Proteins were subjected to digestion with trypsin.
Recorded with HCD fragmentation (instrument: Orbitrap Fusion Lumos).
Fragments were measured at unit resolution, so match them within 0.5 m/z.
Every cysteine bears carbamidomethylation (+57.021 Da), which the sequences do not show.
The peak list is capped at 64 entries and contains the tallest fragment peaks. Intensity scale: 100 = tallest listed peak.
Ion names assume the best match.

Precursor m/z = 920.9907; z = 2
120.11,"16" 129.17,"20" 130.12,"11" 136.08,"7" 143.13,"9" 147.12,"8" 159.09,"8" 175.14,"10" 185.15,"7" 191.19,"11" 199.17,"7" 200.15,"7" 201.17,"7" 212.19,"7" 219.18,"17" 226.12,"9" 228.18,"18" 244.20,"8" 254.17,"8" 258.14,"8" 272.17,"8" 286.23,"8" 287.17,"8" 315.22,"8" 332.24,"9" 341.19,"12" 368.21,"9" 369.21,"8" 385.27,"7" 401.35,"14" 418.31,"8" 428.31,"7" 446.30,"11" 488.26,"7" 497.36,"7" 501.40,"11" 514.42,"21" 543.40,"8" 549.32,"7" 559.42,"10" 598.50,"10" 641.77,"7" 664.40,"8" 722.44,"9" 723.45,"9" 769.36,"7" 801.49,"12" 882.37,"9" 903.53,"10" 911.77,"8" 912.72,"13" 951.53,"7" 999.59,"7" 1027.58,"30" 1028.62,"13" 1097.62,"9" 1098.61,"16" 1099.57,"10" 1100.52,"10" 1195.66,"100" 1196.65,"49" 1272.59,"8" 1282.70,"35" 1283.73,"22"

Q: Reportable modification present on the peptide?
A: Nope.

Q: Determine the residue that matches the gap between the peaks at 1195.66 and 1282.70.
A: The gap comes to 87.04. The residue that fits is serine (S), residue mass 87.03.

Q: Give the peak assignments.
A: {"175.14": "y1", "664.40": "y6", "801.49": "y7", "1027.58": "y9", "514.42": "y9++", "1098.61": "y10", "1195.66": "y11", "598.50": "y11++", "1282.70": "y12", "219.18": "b2", "332.24": "b3", "446.30": "b4", "559.42": "b5", "228.18": "y2-H2O", "401.35": "y4-NH3", "201.17": "b2-H2O", "428.31": "b4-H2O", "191.19": "a2", "120.11": "imm. F", "1028.62": "y9 M+1", "1099.57": "y10 M+1", "1196.65": "y11 M+1", "1283.73": "y12 M+1"}

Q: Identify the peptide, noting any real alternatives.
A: AFLNLSPAPEHVFATAR (prob. 99%)

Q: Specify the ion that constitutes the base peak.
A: m/z 1195.66 = y11; the last 11 residues (PAPEHVFATAR), charge 1+.

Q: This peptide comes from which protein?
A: Uncharacterized protein (A0A913YU08), residues 24 to 40.

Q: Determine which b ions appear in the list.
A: b2, b3, b4 and b5.